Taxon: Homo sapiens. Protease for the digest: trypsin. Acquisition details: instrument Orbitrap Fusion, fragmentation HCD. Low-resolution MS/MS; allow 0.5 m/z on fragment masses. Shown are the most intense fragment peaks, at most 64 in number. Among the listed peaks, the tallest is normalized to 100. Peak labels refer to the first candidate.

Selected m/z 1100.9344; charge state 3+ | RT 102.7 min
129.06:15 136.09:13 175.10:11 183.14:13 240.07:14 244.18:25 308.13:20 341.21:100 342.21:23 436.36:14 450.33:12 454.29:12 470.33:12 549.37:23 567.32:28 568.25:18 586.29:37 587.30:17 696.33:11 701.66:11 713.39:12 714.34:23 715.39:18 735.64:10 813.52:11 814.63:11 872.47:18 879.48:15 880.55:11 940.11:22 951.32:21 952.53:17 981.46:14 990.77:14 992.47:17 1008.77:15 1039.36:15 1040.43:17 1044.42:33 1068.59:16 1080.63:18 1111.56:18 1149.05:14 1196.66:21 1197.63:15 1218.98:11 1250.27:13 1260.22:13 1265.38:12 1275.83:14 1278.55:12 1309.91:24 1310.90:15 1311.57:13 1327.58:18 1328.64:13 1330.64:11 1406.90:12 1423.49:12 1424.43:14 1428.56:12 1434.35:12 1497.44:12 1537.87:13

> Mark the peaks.
244.18: y2 +PK
341.21: y3 +P
454.29: y4 +L
567.32: y5 +L
1068.59: y10
1196.66: y12 +GA
1309.91: y13 +L
1537.87: y15 +DL
1275.83: y25^2+
1497.44: y30^2+
1044.42: y31^3+ +H
308.13: b3 +VAH
183.14: b4^2+ +G
879.48: b10
992.47: b11 +I
940.11: b19^2+
129.06: y1-H2O
436.36: y4-H2O or b5
549.37: b6 or y5-H2O
1424.43: b29^2+ or y28-H2O^2+
880.55: b10 M+1
1197.63: y12 M+1
1310.90: y13 M+1

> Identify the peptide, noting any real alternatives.
VAHGALSDGAIDAVETQKDLLGASGLMLLLPPK
P(correct): 0.99
Not ruled out: nothing close

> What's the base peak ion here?
That peak, m/z 341.21, is y3: the last 3 residues (PPK), charge 1+.